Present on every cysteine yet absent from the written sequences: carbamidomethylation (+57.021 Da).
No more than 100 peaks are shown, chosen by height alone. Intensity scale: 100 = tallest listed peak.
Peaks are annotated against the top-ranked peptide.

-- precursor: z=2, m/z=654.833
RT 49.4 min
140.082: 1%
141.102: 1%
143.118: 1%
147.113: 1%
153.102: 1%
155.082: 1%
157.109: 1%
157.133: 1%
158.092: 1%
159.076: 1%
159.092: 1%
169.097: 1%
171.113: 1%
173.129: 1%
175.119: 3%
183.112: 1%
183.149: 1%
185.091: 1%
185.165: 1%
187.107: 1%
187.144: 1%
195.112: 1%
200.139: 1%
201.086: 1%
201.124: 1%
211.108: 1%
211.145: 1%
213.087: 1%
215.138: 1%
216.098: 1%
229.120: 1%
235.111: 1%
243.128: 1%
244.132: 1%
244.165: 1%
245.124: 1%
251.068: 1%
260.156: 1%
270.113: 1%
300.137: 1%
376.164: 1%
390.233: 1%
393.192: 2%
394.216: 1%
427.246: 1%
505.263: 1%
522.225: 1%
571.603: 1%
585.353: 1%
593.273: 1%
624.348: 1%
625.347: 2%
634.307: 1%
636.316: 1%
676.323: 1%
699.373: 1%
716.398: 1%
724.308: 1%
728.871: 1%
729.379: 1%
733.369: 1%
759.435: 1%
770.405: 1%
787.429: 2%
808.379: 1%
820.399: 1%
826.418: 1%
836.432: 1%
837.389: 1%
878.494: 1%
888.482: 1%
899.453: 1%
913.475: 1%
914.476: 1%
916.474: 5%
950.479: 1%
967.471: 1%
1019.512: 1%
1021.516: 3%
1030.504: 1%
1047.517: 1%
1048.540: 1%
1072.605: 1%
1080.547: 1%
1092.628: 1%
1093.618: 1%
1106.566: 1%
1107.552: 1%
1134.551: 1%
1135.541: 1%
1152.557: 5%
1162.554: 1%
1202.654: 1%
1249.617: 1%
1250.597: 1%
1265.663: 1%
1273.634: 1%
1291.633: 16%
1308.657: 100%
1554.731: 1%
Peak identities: 157.109 is y_1-H2O, 158.092 is y_1-NH3, 175.119 is y_1, 245.124 is y_2-NH3, 260.156 is a_2, 376.164 is y_3-NH3, 393.192 is y_3, 394.216 is b_7^2+, 585.353 is b_5, 593.273 is y_5, 699.373 is b_6-NH3, 716.398 is b_6, 724.308 is y_6, 759.435 is a_7, 770.405 is b_7-NH3, 787.429 is b_7, 837.389 is y_7, 888.482 is a_8, 899.453 is b_8-NH3, 916.474 is b_8, 950.479 is y_8, 1021.516 is y_9, 1047.517 is b_9, 1134.551 is b_10, 1152.557 is y_10, 1308.657 is precursor
Ranked matches: {"RMALLMAEMSR": "secure"}
Modifications: none; Matched intensity: 73%; Backbone bonds with an ion: 10 of 10; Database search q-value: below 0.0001; From protein: Vinculin (VCL, P18206); Taxon: Homo sapiens; Measured neutral mass: 1307.651 Da; Stretches of unproven order: none

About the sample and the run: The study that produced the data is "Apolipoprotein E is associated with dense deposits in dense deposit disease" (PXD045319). Sample from Homo sapiens. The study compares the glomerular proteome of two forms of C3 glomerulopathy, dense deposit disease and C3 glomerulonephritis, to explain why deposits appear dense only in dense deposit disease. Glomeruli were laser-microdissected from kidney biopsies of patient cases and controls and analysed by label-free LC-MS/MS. Sample conditions: material: laser-microdissected glomeruli (FFPE kidney biopsy); clinical group: C3 glomerulonephritis. Proteolysis was carried out with trypsin.